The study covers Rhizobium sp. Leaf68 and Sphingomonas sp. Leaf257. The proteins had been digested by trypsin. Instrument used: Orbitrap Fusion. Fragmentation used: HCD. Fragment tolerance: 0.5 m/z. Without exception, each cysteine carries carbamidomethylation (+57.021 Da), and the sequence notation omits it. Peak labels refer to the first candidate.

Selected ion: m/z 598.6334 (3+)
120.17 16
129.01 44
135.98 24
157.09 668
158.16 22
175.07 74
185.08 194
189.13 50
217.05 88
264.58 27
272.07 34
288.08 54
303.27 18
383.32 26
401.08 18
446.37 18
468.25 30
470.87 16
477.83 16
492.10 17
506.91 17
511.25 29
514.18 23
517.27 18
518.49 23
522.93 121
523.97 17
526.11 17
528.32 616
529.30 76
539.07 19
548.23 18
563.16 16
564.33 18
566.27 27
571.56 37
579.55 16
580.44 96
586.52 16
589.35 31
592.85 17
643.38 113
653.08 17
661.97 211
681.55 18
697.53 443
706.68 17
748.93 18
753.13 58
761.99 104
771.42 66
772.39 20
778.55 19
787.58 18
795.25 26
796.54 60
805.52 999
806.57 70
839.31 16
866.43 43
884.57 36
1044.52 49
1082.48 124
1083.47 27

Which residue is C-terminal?
R, that is, arginine.

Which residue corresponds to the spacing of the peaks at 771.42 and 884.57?
The residue matching the gap of 113.15 is leucine or isoleucine (L/I), residue mass 113.08.

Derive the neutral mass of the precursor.
Applying (m/z − 1.00728) × 3 yields 1792.878 Da.

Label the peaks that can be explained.
175.07	y1 +R
528.32	y4 +PQK
264.58	y4^2
643.38	y5 +D
771.42	y6 +K
884.57	y7 +L
1044.52	y8 +C
522.93	y8^2
580.44	y9^2 +D
661.97	y10^2 +Y
697.53	y11^2 +A
761.99	y12^2 +E
805.52	y13^2 +S
185.08	b2 +AI
272.07	b3 +S
511.25	y4-17
796.54	y13-18^2
157.09	a2 or y1-18
135.98	imm Y
529.30	y4+i
772.39	y6+i

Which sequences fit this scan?
AISEAYDCLKDPQKR (0.99)

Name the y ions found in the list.
y1, y4, y5, y6, y7, y8, y9, y10, y11, y12 and y13.

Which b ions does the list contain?
b2 and b3.